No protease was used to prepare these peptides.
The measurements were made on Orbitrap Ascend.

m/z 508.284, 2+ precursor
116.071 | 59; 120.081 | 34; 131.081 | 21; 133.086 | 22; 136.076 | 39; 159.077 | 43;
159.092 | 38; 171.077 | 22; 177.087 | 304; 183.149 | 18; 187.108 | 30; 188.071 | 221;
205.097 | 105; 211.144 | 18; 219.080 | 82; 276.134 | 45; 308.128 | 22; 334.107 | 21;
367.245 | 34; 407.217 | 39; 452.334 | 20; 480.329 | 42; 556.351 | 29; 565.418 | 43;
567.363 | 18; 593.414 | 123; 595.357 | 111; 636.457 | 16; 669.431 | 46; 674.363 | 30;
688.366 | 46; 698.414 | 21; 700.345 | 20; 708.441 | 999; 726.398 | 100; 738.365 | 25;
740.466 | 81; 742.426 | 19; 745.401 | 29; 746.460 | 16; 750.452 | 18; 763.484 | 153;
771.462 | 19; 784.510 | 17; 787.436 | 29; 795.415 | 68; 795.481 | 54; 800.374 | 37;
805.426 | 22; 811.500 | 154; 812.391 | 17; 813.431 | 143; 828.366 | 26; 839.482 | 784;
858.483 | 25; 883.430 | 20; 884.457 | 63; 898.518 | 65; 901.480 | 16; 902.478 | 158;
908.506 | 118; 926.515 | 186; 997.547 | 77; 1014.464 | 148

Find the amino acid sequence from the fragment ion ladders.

A neutral mass of 1014.553 Da follows from the precursor at m/z 508.284 with charge 2+.

From a start of water plus a proton (19.018), the y ions read from the C-terminal end:
y2 177.087: +158.069 = a gap that could be A + S, or G + T
y3 308.128: +131.041 = M
y ion 805.426: +497.298 = a stretch of undetermined residues
y ion 902.478: +97.052 = P
What is left from the last y ion to MH+: 113.08 = L/I

The b series goes from the N-terminus, and its starting value is a proton (1.007):
b2 211.144: +210.137 = a gap that could be L/I + P
b3 367.245: +156.101 = R
b4 480.329: +113.084 = L/I
b5 593.414: +113.085 = L/I
b6 708.441: +115.027 = D
b7 839.482: +131.041 = M
b8 926.515: +87.033 = S
Gap from the last b ion to MH+ - H2O: 71.04 = A

Peptide: LPRLIDMSA | calculated mass: 1014.553 Da. Note that the steps do not separate L from I.

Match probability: 0.99
Annotated peaks: y2 +SA at 177.087, y3 +M at 308.128, y7 at 805.426, y8 +P at 902.478, b2 +LP at 211.144, b3 +R at 367.245, b4 +L at 480.329, b5 +I at 593.414, b6 +D at 708.441, b7 +M at 839.482, b8 +S at 926.515, y2-H2O at 159.077, b8-H2O at 908.506, a2 at 183.149, a4 at 452.334, a5 at 565.418, a8 at 898.518, internal MS at 219.080, internal DMS at 334.107, internal PRLID at 595.357, internal PRLIDM at 726.398